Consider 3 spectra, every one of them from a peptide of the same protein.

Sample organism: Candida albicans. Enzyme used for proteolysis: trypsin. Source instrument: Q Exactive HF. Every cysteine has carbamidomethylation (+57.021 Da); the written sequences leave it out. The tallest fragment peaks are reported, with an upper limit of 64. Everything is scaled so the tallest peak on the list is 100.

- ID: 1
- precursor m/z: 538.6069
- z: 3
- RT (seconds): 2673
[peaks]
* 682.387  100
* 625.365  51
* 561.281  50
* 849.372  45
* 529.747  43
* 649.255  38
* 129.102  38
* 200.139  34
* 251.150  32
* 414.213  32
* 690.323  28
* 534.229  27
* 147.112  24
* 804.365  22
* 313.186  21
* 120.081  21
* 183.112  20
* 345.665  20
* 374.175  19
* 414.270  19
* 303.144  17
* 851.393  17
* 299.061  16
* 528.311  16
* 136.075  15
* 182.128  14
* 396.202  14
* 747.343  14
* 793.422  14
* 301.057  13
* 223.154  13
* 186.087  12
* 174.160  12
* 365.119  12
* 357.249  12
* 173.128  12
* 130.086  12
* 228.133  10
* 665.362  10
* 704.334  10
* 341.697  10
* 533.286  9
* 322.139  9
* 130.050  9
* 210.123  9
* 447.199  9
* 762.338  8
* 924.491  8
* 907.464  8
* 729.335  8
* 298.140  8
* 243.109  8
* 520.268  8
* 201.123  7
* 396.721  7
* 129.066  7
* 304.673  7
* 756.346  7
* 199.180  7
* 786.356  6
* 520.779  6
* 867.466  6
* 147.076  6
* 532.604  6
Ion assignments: {"immonium F": 120.081, "y1-H2O": 129.102, "y1-NH3": 130.086, "immonium Y": 136.075, "y1": 147.112, "int GQ": 186.087, "a2": 223.154, "int GGQ": 243.109, "b2": 251.150, "y6-NH3²⁺": 304.673, "y6²⁺": 313.186, "y7²⁺": 341.697, "b5²⁺": 345.665, "y3": 357.249, "b6²⁺": 374.175, "b3-H2O": 396.202, "b3": 414.213, "y4": 414.270, "y5": 528.311, "precursor-H2O³⁺": 532.604, "a4": 533.286, "b4": 561.281, "y6": 625.365, "y7-NH3": 665.362, "y7": 682.387, "b5": 690.323, "b6-H2O": 729.335, "b6": 747.343, "b7-H2O": 786.356, "y8-NH3": 793.422, "b7": 804.365, "y9": 867.466, "y10-NH3": 907.464, "y10": 924.491}
Best match: HLYFEGGQGPNGPLK
Probability correct: 99%

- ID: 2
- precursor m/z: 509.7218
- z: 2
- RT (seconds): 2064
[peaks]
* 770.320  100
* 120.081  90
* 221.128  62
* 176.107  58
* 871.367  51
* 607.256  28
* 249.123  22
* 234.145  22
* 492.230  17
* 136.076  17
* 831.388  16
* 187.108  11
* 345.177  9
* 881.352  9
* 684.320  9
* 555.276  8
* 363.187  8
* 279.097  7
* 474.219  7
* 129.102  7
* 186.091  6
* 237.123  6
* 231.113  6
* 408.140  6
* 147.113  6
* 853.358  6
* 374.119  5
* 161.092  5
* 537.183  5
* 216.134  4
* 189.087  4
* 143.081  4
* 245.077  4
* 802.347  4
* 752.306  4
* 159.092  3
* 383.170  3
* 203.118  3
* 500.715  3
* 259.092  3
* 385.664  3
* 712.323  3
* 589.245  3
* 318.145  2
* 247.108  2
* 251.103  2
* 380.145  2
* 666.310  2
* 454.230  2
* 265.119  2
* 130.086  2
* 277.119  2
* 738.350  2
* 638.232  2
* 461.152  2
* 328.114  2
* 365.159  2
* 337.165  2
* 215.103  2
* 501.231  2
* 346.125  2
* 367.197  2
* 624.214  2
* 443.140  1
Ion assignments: {"immonium F": 120.081, "y1-H2O": 129.102, "y1-NH3": 130.086, "immonium Y": 136.076, "y1": 147.113, "y2-H2O": 216.134, "a2": 221.128, "b2-H2O": 231.113, "y2": 234.145, "int TY-CO": 237.123, "int DE": 245.077, "int TY-H2O": 247.108, "b2": 249.123, "int YD-CO": 251.103, "int EE": 259.092, "int TY": 265.119, "int YD": 279.097, "int EES-H2O": 328.114, "y3-H2O": 345.177, "int EES": 346.125, "y3": 363.187, "int DEE": 374.119, "int TYD": 380.145, "y6²⁺": 385.664, "int YDE": 408.140, "int DEES": 461.152, "y4-H2O": 474.219, "y4": 492.230, "precursor-H2O²⁺": 500.715, "int YDEE": 537.183, "y5-H2O": 589.245, "y5": 607.256, "y6-H2O": 752.306, "y6": 770.320, "y7-H2O": 853.358, "y7": 871.367}
Best match: FTYDEESK
Probability correct: 99%
Further peaks fit a co-eluting peptide: STFETSGYK/2 at m/z 510.24, with b2 189.087, y3 367.197, y4 454.230, y5 555.276, y6 684.320, y7 831.388

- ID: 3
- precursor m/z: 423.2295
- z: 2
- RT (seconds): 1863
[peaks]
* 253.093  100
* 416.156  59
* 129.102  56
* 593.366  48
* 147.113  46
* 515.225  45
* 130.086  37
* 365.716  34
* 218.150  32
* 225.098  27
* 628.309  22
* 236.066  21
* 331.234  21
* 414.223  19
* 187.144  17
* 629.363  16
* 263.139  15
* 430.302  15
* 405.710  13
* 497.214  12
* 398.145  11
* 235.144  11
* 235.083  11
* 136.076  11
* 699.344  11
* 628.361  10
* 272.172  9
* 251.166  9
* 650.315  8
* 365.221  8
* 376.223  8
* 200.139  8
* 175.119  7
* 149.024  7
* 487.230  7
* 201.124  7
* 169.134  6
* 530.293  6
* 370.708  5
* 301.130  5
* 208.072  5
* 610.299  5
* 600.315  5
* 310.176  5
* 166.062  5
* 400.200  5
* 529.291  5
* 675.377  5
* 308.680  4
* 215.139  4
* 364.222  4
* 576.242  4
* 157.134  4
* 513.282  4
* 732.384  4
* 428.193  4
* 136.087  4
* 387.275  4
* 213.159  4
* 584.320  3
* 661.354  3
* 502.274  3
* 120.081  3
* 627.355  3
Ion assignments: {"y1-H2O": 129.102, "y1-NH3": 130.086, "immonium Y": 136.076, "y1": 147.113, "y2-H2O": 200.139, "y2-NH3": 201.124, "int VL": 213.159, "y2": 218.150, "a2": 225.098, "b2-H2O": 235.083, "int YV-CO": 235.144, "b2": 253.093, "int YV": 263.139, "int HY": 301.130, "y3": 331.234, "y6²⁺": 365.716, "int YVL": 376.223, "b3-H2O": 398.145, "int HYV": 400.200, "precursor-H2O²⁺": 414.223, "b3": 416.156, "y4": 430.302, "a4": 487.230, "b4-H2O": 497.214, "int HYVL": 513.282, "b4": 515.225, "y5": 593.366, "a5": 600.315, "b5-H2O": 610.299, "b5": 628.309, "b6": 699.344}
Best match: DHYVLAK
Probability correct: 99%

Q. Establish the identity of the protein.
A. Uncharacterized protein (CMI1, A0A1D8PPT3).

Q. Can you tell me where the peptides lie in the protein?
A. FTYDEESK (65-72), HLYFEGGQGPNGPLK (73-87), DHYVLAK (142-148).

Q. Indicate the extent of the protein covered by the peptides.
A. The protein has 167 residues and they cover 30 of them (18%).